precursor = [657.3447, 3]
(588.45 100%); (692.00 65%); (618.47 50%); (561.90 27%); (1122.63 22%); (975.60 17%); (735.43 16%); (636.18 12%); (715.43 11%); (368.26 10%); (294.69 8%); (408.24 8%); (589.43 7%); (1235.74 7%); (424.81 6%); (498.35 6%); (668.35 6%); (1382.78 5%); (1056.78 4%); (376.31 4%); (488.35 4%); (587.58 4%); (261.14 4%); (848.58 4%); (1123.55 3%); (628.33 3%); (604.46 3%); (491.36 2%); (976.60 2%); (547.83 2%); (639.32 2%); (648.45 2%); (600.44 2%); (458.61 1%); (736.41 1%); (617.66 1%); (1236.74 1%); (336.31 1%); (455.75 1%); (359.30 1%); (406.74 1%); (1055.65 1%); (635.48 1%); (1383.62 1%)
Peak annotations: 376.31 is y1 +K(+229.16); 491.36 is y2 +D; 588.45 is y3 +P; 294.69 is y3^2+; 735.43 is y4 +M(+15.99); 368.26 is y4^2+; 848.58 is y5 +I; 424.81 is y5^2+; 498.35 is y6^2+ +F; 628.33 is y8^2+ +PY; 600.44 is b3 +(+229.16)-C(+57.02)PL; 715.43 is b4 +D; 975.60 is b6 +PY; 488.35 is b6^2+; 1122.63 is b7 +F; 561.90 is b7^2+; 1235.74 is b8 +I; 618.47 is b8^2+; 1382.78 is b9 +M(+15.99); 692.00 is b9^2+; 589.43 is y3 isotope; 736.41 is y4 isotope; 976.60 is b6 isotope; 1123.55 is b7 isotope; 1236.74 is b8 isotope; 1383.62 is b9 isotope
Sequences that fit:
- (+229.16)-C(+57.02)PLDPYFIM(+15.99)PDK(+229.16) (confidence 0.99)
Error: +1.4 ppm
Share of listed intensity explained: 87%
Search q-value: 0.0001
Protein's organism: Homo sapiens
Observed mass: 1969.012 Da
Residues whose order the peaks leave open: C1-L3, P5-Y6

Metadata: The sample derives from Homo sapiens. Conditions of this sample: run type: fraction series; strain: Jurkat; material: cells; health: T-cell acute lymphoblastic leukemia cell line; time: 4 hours; tmt channels: vehicle (DMSO) x3, ALV1 1 µM, ALV2 1 µM; fraction: 19. Protease for the digest: trypsin. The spectra come from Orbitrap Fusion Lumos, and fragmentation was by CID. Fragments were measured at unit resolution, so match them within 0.5 m/z.